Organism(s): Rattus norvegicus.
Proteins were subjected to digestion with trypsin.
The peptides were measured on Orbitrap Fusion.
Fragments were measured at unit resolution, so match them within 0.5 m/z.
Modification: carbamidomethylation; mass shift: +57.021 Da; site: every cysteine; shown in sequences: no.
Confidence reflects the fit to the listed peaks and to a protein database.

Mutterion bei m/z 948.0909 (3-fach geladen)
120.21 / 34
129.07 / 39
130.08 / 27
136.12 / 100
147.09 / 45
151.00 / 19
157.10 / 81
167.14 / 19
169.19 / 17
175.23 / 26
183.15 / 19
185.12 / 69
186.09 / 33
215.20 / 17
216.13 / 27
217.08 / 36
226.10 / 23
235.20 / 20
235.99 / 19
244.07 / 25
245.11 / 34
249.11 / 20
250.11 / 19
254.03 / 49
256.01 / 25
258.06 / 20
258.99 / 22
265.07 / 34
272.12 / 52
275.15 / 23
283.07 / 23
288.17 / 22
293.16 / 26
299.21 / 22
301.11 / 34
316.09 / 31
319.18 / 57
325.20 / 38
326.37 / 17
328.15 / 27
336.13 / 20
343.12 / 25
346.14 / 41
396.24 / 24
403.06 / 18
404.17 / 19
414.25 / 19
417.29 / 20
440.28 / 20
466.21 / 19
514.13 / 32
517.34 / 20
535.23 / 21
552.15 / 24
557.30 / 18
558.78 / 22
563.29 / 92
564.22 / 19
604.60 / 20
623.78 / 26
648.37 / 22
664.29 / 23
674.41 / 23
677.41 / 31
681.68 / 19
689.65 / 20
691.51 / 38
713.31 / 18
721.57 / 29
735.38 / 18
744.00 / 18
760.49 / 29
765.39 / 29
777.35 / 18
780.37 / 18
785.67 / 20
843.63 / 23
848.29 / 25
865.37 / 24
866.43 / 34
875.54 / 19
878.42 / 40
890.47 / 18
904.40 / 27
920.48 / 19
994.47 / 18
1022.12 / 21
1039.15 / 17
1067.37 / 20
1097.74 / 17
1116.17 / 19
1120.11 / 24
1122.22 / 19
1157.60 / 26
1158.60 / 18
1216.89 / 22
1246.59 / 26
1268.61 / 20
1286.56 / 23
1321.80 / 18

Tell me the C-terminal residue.
Lysine, K.

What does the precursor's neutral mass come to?
It comes to 2841.251 Da, via (m/z − 1.00728) × 3.

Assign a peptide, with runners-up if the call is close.
SPSAFNENRQDYFEYESTNPFTAK
Confidence: very high

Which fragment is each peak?
147.09 is y1+; 319.18 is y3+; 466.21 is y4+; 563.29 is y5+; 677.41 is y6+; 865.37 is y8+; 994.47 is y9+; 1157.60 is y10+; 1286.56 is y11+; 920.48 is y15++; 1120.11 is y18++; 185.12 is b2+; 272.12 is b3+; 343.12 is b4+; 1246.59 is b11+; 623.78 is b11++; 843.63 is b14++; 129.07 is y1-H2O+; 1268.61 is y11-H2O+; 157.10 is a2+; 244.07 is a3+; 120.21 is imm(F); 136.12 is imm(Y); 564.22 is y5+ iso1; 1158.60 is y10+ iso1

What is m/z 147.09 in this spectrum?
m/z 147.09 represents y1+, namely the last residue (K), charge 1+.